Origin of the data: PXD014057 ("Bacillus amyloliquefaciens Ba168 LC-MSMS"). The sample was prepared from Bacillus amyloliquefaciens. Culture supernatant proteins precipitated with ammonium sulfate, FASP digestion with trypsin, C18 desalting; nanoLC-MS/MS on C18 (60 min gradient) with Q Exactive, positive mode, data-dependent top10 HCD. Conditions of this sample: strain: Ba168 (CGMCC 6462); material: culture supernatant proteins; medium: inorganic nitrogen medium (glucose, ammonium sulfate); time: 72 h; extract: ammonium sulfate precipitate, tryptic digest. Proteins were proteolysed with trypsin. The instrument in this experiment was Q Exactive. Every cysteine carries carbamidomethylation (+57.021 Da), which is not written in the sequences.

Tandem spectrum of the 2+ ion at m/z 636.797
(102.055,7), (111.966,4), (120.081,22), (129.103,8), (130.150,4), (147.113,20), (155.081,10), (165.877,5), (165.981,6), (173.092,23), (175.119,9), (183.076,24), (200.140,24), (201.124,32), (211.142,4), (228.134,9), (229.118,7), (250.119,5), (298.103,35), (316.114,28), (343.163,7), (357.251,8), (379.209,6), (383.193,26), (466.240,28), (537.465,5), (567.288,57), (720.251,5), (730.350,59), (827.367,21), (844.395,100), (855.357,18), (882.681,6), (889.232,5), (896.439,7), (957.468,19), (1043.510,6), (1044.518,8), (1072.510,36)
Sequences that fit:
- EADINYTSGFR | 99%
Formula: C55H81N15O20 | Explained intensity: 75% | Bonds covered: 8 of 10 | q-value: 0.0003 | Measured neutral mass: 1271.579 Da
Matched peaks:
(102.055,7) (a1), (111.966,4) (n/a), (120.081,22) (immonium F), (129.103,8) (n/a), (130.150,4) (n/a), (147.113,20) (n/a), (155.081,10) (n/a), (165.877,5) (n/a), (165.981,6) (n/a), (173.092,23) (a2), (175.119,9) (y1), (183.076,24) (b2-H2O), (200.140,24) (internal IN-CO), (201.124,32) (internal DI-CO), (211.142,4) (n/a), (228.134,9) (internal IN), (229.118,7) (internal DI), (250.119,5) (n/a), (298.103,35) (b3-H2O), (316.114,28) (b3), (343.163,7) (internal DIN), (357.251,8) (n/a), (379.209,6) (y3), (383.193,26) (n/a), (466.240,28) (y4), (537.465,5) (n/a), (567.288,57) (y5), (720.251,5) (n/a), (730.350,59) (y6), (827.367,21) (y7-NH3), (844.395,100) (y7), (855.357,18) (n/a), (882.681,6) (n/a), (889.232,5) (n/a), (896.439,7) (n/a), (957.468,19) (n/a), (1043.510,6) (n/a), (1044.518,8) (n/a), (1072.510,36) (y9)